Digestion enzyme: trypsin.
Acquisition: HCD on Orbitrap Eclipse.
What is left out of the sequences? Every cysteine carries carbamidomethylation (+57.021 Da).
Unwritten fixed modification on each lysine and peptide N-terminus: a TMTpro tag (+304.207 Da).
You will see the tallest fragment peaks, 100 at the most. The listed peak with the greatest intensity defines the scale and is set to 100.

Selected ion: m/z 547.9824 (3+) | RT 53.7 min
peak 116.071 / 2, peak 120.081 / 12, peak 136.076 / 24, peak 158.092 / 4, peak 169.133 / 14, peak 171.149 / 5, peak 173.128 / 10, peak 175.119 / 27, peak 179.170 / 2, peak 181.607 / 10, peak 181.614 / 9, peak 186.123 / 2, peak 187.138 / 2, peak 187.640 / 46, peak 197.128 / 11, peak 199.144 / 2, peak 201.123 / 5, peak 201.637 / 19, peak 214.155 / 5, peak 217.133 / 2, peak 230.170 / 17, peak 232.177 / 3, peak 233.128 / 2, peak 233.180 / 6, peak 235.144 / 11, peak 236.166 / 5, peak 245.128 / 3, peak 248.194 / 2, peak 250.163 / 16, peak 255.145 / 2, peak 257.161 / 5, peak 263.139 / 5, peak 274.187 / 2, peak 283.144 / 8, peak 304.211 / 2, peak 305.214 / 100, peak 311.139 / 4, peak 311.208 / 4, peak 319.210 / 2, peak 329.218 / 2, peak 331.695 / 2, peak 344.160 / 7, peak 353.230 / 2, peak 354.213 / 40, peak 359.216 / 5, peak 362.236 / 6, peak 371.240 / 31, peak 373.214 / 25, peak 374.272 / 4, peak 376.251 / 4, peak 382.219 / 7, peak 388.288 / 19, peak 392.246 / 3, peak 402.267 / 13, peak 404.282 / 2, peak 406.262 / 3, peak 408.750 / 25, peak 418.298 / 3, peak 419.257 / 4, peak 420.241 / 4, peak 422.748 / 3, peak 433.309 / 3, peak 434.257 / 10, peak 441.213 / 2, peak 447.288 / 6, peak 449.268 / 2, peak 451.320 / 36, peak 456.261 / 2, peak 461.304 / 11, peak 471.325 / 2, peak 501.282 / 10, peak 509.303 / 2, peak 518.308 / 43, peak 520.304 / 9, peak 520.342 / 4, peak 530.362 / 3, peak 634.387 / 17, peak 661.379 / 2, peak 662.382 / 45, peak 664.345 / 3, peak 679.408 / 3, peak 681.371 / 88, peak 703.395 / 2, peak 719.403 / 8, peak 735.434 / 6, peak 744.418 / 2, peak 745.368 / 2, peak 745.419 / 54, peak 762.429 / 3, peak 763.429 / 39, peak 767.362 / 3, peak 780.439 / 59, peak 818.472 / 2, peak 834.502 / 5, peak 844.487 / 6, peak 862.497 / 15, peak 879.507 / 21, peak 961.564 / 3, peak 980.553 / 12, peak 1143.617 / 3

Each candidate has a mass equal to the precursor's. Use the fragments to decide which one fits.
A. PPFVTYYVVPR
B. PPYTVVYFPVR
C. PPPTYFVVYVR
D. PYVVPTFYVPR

B, i.e. PPYTVVYFPVR.

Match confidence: 0.99
Peak assignments: cleaved tag at 305.214, y5 at 681.371, y6 at 780.439, b4-H2O at 745.419, b3 at 662.382, y4 at 518.308, y3-NH3 at 354.213, b4 at 763.429, y3 at 371.240, y1 at 175.119, imm Y at 136.076, y7 at 879.507, a3 at 634.387, b5 at 862.497, internal PV-CO at 169.133, b1 at 402.267, y8 at 980.553, imm F at 120.081, internal VY-CO at 235.144, internal PV at 197.128, y4-NH3 at 501.282, internal TV-CO at 173.128, internal YF-CO at 283.144, b5-H2O at 844.487, a4 at 735.434, a5 at 834.502, internal VY at 263.139, y2-NH3 at 257.161, internal VV-CO at 171.149, internal TV at 201.123, internal YF at 311.139, y1-NH3 at 158.092, a1 at 374.272, internal FP at 245.128, y5-NH3 at 664.345, b6 at 961.564, y9 at 1143.617, a2 at 471.325, internal FP-CO at 217.133, y2 at 274.187, y3-H2O at 353.230, internal VV at 199.144, y3^2 at 186.123